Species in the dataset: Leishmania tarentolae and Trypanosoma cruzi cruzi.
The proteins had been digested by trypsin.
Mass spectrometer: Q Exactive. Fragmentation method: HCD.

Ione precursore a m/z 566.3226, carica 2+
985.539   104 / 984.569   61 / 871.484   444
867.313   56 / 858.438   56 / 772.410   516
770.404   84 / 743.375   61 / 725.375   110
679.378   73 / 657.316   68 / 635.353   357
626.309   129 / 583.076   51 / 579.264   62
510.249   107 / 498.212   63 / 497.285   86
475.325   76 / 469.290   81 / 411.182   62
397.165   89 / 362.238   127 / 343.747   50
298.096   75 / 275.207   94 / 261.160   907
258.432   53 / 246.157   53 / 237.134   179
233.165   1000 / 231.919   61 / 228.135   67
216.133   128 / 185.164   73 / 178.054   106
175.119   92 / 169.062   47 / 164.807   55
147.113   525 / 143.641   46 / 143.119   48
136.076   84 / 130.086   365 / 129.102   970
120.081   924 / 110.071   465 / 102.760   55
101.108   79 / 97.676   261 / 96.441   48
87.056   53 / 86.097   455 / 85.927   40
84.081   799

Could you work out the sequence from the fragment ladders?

Precursor (2+) at m/z 566.3226: neutral mass 1130.631 Da.

y ladder as read from the C-terminus, with water plus a proton (19.018) as the base:
y1 147.113: +128.095 = K
y2 275.207: +128.094 = K
y3 362.238: +87.031 = S
y4 475.325: +113.087 = L/I
y5 635.353: +160.028 = C(+57.02)
y6 772.410: +137.057 = H
y7 871.484: +99.074 = V
y8 984.569: +113.085 = L/I
MH+ - last y ion: 147.07 = F

Take a proton (1.007) as the start and read the b series from the N-terminus:
b2 261.160: +260.153 = perhaps F + L/I (order unknown)
b4 497.285: +236.125 = perhaps H + V (order unknown)
b5 657.316: +160.031 = C(+57.02)
b6 770.404: +113.088 = L/I
b8 985.539: +215.135 = perhaps K + S (order unknown)
Last b -> MH+ - H2O (whole peptide): 128.09 = K

Peptide match FLVHC[Carbamidomethyl]LSKK; calc. mass 1130.627 Da. The steps do not tell L from I, so the letters chosen there are not shown by the ladders.

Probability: 0.99
Fragment assignments: 233.165 -> a2 | 129.102 -> y1-H2O | 120.081 -> Imm-F | 261.160 -> b2 | 84.081 -> Imm-K-NH3 | 147.113 -> y1 | 772.410 -> y6 | 110.071 -> Imm-H | 86.097 -> Imm-L/I | 871.484 -> y7 | 130.086 -> y1-NH3 | 635.353 -> y5 | 237.134 -> int VH | 216.133 -> int SK | 362.238 -> y3 | 510.249 -> int LVHC[Carbamidomethyl] | 985.539 -> b8 | 275.207 -> y2 | 397.165 -> int VHC[Carbamidomethyl] | 497.285 -> b4 | 770.404 -> b6 | 469.290 -> a4 | 101.108 -> Imm-K | 475.325 -> y4 | 298.096 -> int HC[Carbamidomethyl] | 657.316 -> b5 | 498.212 -> int HC[Carbamidomethyl]LS | 411.182 -> int HC[Carbamidomethyl]L | 984.569 -> y8